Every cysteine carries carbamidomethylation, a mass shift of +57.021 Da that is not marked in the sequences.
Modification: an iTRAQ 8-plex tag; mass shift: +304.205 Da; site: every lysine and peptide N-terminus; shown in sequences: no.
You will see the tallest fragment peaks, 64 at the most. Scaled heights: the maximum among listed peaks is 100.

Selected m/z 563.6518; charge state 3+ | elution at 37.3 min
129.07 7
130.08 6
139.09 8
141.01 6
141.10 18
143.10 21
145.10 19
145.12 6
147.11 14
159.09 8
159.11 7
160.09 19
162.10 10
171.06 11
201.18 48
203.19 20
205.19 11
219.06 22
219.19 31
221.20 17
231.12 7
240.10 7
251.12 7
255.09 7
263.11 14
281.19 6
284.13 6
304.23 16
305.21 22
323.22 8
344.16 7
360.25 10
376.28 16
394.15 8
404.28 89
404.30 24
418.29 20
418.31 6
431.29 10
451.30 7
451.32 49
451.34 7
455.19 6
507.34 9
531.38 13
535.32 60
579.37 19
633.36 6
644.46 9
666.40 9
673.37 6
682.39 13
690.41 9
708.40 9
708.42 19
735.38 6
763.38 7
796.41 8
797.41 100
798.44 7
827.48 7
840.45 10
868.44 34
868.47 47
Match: VMFDALEQK [0.99]
Mods: only the fixed ones
Formula: C62[13C]14H125N17[15N]2O21S
Explained intensity: 33%
Bonds covered: 6 of 8
Source protein: Ubiquitin carboxyl-terminal hydrolase 47 (Usp47, Q8BY87)
Taxon: Mus musculus
Residues whose order the peaks leave open: A5-E7
Assignments: 376.28: a1; 404.28: b1; 451.32: y1; 535.32: b2; 579.37: y2; 682.39: b3; 690.41: y3-H2O; 797.41: b4

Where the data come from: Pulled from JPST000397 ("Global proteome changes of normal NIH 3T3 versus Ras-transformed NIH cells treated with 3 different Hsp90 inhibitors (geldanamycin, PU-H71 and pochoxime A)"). Sample source (organism): Mus musculus. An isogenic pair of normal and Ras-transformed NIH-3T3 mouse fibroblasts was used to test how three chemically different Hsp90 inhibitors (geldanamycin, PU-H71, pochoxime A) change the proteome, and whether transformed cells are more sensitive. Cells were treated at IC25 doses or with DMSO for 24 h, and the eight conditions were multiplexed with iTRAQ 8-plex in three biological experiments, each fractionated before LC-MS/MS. The sample: material: cultured fibroblast cells; time: 24 h treatment; medium: DMEM with 10% fetal bovine serum; mixed in run: normal NIH-3T3 and Ras-transformed NIH-3T3 cells treated with vehicle (DMSO), geldanamycin, PU-H71 or pochoxime A. Cleaved with trypsin. The experiment used TripleTOF 5600 as its mass spectrometer.